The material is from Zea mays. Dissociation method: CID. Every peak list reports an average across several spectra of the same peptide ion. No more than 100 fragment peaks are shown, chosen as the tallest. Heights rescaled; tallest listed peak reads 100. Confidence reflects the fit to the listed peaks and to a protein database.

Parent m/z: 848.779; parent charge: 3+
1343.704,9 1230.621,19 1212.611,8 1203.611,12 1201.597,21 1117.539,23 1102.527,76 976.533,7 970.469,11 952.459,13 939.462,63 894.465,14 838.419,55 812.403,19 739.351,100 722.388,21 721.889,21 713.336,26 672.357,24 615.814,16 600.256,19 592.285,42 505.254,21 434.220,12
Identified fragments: {"y4": 434.220, "y5": 505.254, "y6": 592.285, "b7": 600.256, "b8": 713.336, "y7": 739.351, "b9": 812.403, "y8": 838.419, "y9": 939.462, "b11-H2O": 952.459, "b11": 970.469, "y10": 1102.527, "b12": 1117.539, "y11": 1201.597, "b13-H2O": 1212.611, "b13": 1230.621, "b14": 1343.704}
First choice: GDGLGAEIVGTFILVYTVFSATDAK, probability 99%
Monoisotopic mass: 2543.3159 Da | Share of listed intensity explained: 82% | Bonds covered: 14 of 24 | Stretches of unproven order: G1-E7, G10-T11, T22-K25